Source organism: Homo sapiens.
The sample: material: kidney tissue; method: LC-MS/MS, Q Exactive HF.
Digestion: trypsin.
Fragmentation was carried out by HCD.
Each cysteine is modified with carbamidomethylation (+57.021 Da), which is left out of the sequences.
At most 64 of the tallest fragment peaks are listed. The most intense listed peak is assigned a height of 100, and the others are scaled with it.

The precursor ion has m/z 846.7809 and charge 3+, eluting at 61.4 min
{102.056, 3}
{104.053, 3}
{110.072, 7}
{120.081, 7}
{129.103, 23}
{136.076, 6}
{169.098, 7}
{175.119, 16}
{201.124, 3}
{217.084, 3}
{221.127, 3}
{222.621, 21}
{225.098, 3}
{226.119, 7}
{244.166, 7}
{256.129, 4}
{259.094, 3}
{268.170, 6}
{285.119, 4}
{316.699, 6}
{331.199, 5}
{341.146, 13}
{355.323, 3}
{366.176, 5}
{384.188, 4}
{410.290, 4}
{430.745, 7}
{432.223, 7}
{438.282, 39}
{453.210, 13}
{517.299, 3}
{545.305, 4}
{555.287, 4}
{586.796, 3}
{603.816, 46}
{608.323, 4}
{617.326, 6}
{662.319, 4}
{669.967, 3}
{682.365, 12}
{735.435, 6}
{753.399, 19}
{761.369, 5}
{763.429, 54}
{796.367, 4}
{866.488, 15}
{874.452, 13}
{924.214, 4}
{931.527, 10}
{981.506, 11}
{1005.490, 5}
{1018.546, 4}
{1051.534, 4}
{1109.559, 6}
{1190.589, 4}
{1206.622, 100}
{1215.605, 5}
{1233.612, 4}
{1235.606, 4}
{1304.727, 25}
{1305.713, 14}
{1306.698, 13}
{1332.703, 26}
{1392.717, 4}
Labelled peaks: 102.056 -> immonium E | 104.053 -> immonium M | 110.072 -> immonium H | 169.098 -> internal-AP | 175.119 -> y1 | 226.119 -> internal-PQ | 256.129 -> internal-PAS | 268.170 -> b5++ | 316.699 -> b6++ | 341.146 -> internal-PQD | 384.188 -> internal-PASQ | 410.290 -> a4 | 430.745 -> b8++ | 432.223 -> y3 | 438.282 -> b4 | 545.305 -> y4 | 555.287 -> y9++ | 603.816 -> y10++ | 608.323 -> b12-H2O++ | 617.326 -> b12++ | 682.365 -> y5 | 735.435 -> a7 | 753.399 -> y6 | 763.429 -> b7 | 866.488 -> y7 | 931.527 -> b9 | 981.506 -> y8 | 1018.546 -> b10 | 1109.559 -> y9 | 1206.622 -> y10 | 1305.713 -> y11 | 1332.703 -> b13 | 1392.717 -> y12
Ranked matches:
1) RAPLPPMPASQSVPQDLAHIQER: 99%
PTMs: none
Formula: C110H180N34O33S
Monoisotopic mass: 2537.3173 Da